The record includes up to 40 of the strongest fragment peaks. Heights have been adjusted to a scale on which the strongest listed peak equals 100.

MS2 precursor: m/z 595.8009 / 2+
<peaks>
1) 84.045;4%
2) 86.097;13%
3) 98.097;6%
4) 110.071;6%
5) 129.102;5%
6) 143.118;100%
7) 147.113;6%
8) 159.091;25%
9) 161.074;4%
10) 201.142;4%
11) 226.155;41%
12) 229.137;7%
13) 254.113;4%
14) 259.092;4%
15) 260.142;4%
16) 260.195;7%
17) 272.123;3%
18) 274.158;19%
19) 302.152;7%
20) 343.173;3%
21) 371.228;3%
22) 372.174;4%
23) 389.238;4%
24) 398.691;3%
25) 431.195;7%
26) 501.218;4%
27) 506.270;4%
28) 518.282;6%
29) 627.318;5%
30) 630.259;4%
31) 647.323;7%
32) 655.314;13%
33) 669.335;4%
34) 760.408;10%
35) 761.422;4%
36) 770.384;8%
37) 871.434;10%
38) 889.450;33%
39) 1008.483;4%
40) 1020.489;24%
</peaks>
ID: [Carbamidomethyl]-IMELEEELK
Chance of being right: 85%
Runners-up: anything else (prob. 15%)
PTMs: carbamidomethylation on the N-terminus; Chemical formula: C51H87N11O19S; Error: -2.3 ppm; Intensity explained: 67%; Bonds covered: 8 of 8; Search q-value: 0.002; Source protein: Tropomyosin (PSYICH_LOCUS13360, A0A9P0GJV2); Measured neutral mass: 1189.587 Da; Residues the ladder does not order: none
Peaks accounted for: imm(E-H2O) 84.045; imm(L/I) 86.097; y1-H2O 129.102; a1 143.118; y1 147.113; int EE 259.092; y2 260.195; a2 274.158; b2 302.152; y3-H2O 371.228; int ELE 372.174; y3 389.238; b3 431.195; int ELEE 501.218; y4 518.282; y5 647.323; b5-H2O 655.314; y6 760.408; y7-H2O 871.434; y7 889.450; y8 1020.489

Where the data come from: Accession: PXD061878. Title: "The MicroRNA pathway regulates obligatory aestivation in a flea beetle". Organism(s): Psylliodes chrysocephalus. Digestion protease: trypsin. Instrument and fragmentation method: Q Exactive, HCD.